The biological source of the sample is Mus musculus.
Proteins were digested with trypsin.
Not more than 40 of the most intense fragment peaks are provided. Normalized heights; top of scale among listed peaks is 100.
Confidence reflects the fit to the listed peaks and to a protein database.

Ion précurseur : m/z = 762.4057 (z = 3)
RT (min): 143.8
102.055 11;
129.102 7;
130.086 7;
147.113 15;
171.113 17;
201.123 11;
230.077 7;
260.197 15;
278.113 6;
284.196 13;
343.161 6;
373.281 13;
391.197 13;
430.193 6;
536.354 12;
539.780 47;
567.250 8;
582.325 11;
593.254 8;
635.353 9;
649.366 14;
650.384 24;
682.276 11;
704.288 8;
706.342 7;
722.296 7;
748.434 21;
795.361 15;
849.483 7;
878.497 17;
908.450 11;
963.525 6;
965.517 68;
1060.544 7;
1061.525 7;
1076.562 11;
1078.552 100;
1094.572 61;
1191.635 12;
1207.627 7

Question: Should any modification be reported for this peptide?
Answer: None.

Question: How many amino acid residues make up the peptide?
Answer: A total of 20 residues.

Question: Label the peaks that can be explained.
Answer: 147.113 -> y1 +K, 260.197 -> y2 +L, 373.281 -> y3 +L, 650.384 -> y5 +NY, 878.497 -> y7 +DI, 1094.572 -> y9 +ES, 171.113 -> b2 +IG, 284.196 -> b3 +L, 649.366 -> b6 +LDH, 748.434 -> b7 +V, 849.483 -> b8 +T, 963.525 -> b9 +N, 1078.552 -> b10 +D, 539.780 -> b10^2, 1191.635 -> b11 +I, 129.102 -> y1-H2O, 130.086 -> y1-NH3, 1076.562 -> y9-H2O, 1060.544 -> b10-H2O, 1061.525 -> b10-NH3, 201.123 -> internal VT, 230.077 -> internal ND, 278.113 -> internal NY, 343.161 -> internal NDI, 391.197 -> internal INY, 430.193 -> internal VTND, 102.055 -> imm E

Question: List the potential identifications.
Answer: IGLLDHVTNDIESDINYLLK
Match confidence: 99%
Competing matches: none close

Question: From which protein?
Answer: Angiotensin-converting enzyme (Ace, P09470), residues 442 to 461.

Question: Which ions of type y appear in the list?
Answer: y1, y2, y3, y5, y7 and y9.

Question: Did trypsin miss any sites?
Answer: There are none.

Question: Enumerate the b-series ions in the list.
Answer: b2, b3, b6, b7, b8, b9, b10 and b11.